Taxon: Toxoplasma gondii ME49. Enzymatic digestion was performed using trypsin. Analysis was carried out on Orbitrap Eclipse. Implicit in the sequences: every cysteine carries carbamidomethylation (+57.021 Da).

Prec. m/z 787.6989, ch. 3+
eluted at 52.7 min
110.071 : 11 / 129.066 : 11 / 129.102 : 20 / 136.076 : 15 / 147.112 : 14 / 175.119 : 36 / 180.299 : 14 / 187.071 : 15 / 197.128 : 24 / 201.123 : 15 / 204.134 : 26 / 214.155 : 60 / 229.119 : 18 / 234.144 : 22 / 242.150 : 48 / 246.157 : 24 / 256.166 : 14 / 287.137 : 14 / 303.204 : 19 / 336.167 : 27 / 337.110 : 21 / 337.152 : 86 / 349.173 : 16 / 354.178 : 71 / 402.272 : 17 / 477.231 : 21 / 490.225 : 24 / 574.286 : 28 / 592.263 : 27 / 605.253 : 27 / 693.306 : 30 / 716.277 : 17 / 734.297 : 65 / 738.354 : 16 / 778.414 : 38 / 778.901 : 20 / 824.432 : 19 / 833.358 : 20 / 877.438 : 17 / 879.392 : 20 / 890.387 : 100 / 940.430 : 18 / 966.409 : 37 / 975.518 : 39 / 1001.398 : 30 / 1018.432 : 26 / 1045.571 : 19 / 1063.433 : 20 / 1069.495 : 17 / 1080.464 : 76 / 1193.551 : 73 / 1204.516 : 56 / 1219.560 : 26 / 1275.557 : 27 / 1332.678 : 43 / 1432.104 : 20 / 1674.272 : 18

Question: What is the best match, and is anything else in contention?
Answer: LDLQAGTTGTQAGEQGVEDDEAR
Est. probability: 0.99
Other contenders: none in contention

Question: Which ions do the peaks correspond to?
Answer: 890.387 y8, 734.297 y6, 1204.516 y11, 175.119 y1, 693.306 y13-H2O++, 1275.557 y12, 605.253 y5, 1018.432 y9, 246.157 y2, 490.225 y4, 833.358 y7, 229.119 b2, 716.277 y6-H2O, 201.123 a2, 287.137 GTQ internal

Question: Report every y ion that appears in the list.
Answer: y1, y2, y4, y5, y6, y7, y8, y9, y11 and y12.